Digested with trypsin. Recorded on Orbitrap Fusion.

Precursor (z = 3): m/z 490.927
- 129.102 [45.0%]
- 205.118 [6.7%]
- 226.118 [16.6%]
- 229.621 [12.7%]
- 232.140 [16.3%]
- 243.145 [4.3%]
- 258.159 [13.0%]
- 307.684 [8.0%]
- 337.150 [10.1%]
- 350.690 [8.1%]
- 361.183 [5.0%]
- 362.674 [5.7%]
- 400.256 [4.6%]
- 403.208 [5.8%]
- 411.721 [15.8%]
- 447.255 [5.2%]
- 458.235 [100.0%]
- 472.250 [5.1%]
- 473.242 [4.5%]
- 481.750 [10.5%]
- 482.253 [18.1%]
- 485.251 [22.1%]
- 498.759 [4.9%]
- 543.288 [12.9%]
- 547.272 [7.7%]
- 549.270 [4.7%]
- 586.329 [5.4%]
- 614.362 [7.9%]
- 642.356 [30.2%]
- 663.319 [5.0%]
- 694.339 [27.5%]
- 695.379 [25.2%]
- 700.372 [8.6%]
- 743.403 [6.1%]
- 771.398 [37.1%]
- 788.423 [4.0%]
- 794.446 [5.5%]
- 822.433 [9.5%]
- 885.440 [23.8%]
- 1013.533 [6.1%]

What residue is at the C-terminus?
Arginine (R).

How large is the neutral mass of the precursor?
Multiplying (m/z − 1.00728) by 3 gives a neutral mass of 1469.759 Da.

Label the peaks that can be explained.
y4²⁺ 229.621; y2 232.140; internal-NK 243.145; y6²⁺ 350.690; y3 361.183; y4 458.235; b4 472.250; prec-NH3³⁺ 485.251; b9-NH3²⁺ 498.759; b5 543.288; y5 586.329; a6 614.362; b6 642.356; y6 700.372; a7 743.403; b7 771.398; b8 885.440; b9 1013.533

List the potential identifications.
SLRDAVENKPEGR - 99%

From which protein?
Lactaldehyde reductase (fucO, A0A3E2VIX0, Enterocloster citroniae), residues 227 to 239; the same sequence is also encoded elsewhere (other genes: 1).

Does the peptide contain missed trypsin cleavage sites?
Missed sites: 1, after R3.

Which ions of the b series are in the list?
b4, b5, b6, b7, b8 and b9.